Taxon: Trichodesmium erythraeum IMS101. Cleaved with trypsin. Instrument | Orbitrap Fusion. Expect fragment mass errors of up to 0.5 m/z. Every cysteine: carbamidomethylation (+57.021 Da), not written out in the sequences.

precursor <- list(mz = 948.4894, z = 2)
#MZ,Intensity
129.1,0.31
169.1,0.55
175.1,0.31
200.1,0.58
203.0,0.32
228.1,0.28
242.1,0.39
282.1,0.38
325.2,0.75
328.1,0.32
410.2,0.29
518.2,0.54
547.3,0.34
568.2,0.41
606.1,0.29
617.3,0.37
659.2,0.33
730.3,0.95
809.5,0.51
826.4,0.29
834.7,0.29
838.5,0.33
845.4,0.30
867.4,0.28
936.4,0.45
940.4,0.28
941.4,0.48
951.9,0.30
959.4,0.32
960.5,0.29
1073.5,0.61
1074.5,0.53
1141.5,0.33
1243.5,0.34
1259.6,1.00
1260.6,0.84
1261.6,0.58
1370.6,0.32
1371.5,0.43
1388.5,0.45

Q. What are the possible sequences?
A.
  NLPALQWNNDIVQQSR (0.99)

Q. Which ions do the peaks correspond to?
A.
* 175.1 = y1
* 518.2 = y4
* 617.3 = y5
* 730.3 = y6
* 845.4 = y7
* 959.4 = y8
* 1073.5 = y9
* 1259.6 = y10
* 834.7 = y14^2+
* 228.1 = b2
* 325.2 = b3
* 200.1 = a2
* 826.4 = y14-H2O^2+ or y14-NH3^2+
* 940.4 = precursor-NH3^2+
* 1260.6 = y10 isotope

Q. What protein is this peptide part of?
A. Allergen V5/Tpx-1 related (Tery_4341, Q10WP1), residues 73 to 88.